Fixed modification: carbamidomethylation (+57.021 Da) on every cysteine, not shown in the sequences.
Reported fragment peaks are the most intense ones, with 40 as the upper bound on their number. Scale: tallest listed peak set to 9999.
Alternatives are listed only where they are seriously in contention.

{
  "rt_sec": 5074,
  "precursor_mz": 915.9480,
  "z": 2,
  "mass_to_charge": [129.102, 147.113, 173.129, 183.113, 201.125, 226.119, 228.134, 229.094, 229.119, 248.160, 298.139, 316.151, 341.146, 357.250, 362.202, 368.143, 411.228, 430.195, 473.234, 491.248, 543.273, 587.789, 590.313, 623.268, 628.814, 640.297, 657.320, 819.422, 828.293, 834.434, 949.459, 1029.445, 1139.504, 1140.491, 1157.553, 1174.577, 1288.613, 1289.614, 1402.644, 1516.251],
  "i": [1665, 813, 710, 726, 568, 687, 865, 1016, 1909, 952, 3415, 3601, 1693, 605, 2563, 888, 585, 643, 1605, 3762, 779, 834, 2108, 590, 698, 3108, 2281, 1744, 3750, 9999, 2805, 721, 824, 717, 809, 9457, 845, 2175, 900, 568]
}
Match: IDSLNNPQDPFVENTK
Chance of being right: 0.99
Other candidates: none
Theoretical neutral mass: 1829.8796 Da; Precursor error: +1.0 ppm; Matched intensity: 80%
Identified fragments: y1-H2O+ (129.102) | y1+ (147.113) | a2+ (201.125) | internal PQ (226.119) | internal LN (228.134) | internal NN (229.094) | b2+ (229.119) | y2+ (248.160) | b3-H2O+ (298.139) | b3+ (316.151) | internal PQD (341.146) | y3+ (362.202) | internal DSLN (430.195) | y4-H2O+ (473.234) | y4+ (491.248) | b5+ (543.273) | y10++ (587.789) | y5+ (590.313) | b6-NH3+ (640.297) | b6+ (657.320) | y7+ (834.434) | y8+ (949.459) | y10-NH3+ (1157.553) | y10+ (1174.577) | y11+ (1288.613) | y12+ (1402.644)

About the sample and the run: The origin of the sample is Homo sapiens. Conditions of this sample: method: Q Exactive, LC-MS/MS. For these spectra the fragmentation method was HCD.